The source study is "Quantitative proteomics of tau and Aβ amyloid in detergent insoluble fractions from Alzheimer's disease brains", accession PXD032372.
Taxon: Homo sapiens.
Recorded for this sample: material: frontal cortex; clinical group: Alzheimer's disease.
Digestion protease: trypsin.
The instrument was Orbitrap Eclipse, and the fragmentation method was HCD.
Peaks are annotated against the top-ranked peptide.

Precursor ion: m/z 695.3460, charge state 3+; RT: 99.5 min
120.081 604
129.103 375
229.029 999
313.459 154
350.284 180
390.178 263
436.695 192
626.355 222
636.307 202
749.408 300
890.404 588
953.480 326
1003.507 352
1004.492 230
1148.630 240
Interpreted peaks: 390.18: y3 +HSF, 636.31: y5 +VF, 749.41: y6 +L, 953.48: y8 +GF, 890.40: b8, 1003.51: b9 +L, 436.70: b8-H2O²⁺, 120.08: immonium F
Potential peptides:
1. KLSDQC(+57.02)TGLQGFLVFHSF 90%
Modifications: carbamidomethylation on C6
Precursor mass error: -1.7 ppm
Share of listed intensity explained: 54%
Protein match: Tubulin alpha-4A chain (TUBA4A, P68366)
Location: 124-141
Precursor neutral mass: 2083.016 Da